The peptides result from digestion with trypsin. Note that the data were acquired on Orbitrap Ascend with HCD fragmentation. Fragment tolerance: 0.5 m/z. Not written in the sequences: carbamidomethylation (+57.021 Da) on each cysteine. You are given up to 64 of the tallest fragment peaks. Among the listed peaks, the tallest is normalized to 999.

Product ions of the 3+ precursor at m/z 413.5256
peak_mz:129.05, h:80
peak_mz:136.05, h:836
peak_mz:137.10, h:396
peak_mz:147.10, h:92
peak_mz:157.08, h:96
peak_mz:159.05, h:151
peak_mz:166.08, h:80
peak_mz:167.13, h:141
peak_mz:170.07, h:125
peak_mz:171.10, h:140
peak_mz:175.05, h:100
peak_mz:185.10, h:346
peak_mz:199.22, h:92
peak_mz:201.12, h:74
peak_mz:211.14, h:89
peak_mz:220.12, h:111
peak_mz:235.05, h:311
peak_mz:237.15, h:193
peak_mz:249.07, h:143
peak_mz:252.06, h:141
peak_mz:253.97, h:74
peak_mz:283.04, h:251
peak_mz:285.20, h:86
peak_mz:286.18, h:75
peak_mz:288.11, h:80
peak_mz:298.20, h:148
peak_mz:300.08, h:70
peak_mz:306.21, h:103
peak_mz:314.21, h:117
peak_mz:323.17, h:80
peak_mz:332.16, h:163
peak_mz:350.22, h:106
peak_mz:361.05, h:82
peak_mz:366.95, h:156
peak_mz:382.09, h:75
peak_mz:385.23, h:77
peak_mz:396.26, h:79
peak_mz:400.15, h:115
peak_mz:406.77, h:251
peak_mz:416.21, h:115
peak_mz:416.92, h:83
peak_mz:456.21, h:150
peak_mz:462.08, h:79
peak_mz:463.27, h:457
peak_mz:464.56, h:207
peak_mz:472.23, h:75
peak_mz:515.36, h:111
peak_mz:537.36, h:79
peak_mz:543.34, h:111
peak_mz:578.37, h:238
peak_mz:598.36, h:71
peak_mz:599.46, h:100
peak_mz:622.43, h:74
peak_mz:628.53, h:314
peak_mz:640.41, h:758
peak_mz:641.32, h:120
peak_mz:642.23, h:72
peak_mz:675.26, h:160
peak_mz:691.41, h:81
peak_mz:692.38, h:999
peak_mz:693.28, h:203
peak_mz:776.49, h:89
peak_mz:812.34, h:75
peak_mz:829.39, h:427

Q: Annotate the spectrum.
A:
136.05 Y immonium
185.10 y1
314.21 y2-H2O
332.16 y2
463.27 y3
537.36 y8-H2O++
578.37 y4
692.38 y5
693.28 y5 isotope
776.49 b6
812.34 y6-NH3
829.39 y6

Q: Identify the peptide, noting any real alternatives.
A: {"FYVHNDMFR[Label:13C(6)15N(4)]": "99%"}

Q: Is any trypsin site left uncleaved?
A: Count: 0.

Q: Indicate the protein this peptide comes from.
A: Ras GTPase-activating protein-binding protein 2 (G3BP2, Q9UN86), residues 124 to 132.

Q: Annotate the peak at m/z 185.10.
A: The ion observed at m/z 185.10 is y1. It represents the last residue (R), charge 1+.